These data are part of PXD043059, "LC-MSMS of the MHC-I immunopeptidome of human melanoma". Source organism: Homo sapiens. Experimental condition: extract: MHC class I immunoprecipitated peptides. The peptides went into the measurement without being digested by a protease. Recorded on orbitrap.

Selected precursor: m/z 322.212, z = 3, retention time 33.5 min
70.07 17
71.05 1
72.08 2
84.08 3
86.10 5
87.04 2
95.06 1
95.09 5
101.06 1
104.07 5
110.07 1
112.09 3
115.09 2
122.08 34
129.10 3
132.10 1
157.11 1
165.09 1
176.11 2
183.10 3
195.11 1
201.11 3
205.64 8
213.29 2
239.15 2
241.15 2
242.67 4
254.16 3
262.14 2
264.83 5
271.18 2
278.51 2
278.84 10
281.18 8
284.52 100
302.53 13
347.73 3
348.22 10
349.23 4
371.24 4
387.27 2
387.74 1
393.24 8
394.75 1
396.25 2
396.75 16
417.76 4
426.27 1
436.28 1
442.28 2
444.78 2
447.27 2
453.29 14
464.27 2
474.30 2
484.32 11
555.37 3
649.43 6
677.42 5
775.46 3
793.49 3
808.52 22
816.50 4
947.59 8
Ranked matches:
- RPRAPVRL, secure, 99%
Modified residues: none
Formula: C42H77N17O9
Monoisotopic mass: 963.6090 Da
Intensity explained: 27%
Taxon: Homo sapiens
Observed mass: 963.614 Da
What each peak is:
imm P	70.07
imm V	72.08
imm L/I	86.10
imm R-17	112.09
y1	132.10
b3(2+)	205.64
b4(2+)	241.15
y4(2+)	242.67
b2	254.16
y3	387.27
b3-17	393.24
y7-17(2+)	396.25
b4-17	464.27
y4	484.32
y5	555.37
a6	649.43
b6	677.42
y7	808.52
b7-17	816.50